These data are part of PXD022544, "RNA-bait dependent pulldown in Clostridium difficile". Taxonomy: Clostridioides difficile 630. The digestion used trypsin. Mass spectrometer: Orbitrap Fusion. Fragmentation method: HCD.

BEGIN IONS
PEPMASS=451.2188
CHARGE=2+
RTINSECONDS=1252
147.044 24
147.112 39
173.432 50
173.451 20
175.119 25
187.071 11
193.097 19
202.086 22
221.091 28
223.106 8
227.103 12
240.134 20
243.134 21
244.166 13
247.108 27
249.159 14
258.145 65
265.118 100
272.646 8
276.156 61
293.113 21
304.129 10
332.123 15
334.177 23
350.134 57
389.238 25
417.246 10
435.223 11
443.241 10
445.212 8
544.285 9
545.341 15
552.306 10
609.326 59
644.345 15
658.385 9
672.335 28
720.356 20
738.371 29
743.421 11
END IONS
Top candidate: YEGYIEK (very high, 99%)
Molecular formula: C42H60N8O14
Monoisotopic mass: 900.4229 Da
Intensity explained: 61%
Bonds covered: 6 of 6
Protein: tRNA uridine 5-carboxymethylaminomethyl modification enzyme MnmG (mnmG, Q181S8)
Protein positions: 548-554
Organism: Clostridioides difficile
Residues the ladder does not order: none
Peak annotations: 147.112 = y1 | 187.071 = internal-EG | 193.097 = internal-GY-CO | 221.091 = internal-GY | 243.134 = internal-IE | 258.145 = y2-H2O | 265.118 = a2 | 276.156 = y2 | 293.113 = b2 | 332.123 = b3-H2O | 334.177 = internal-GYI | 350.134 = b3 | 389.238 = y3 | 552.306 = y4 | 609.326 = y5 | 720.356 = y6-H2O | 738.371 = y6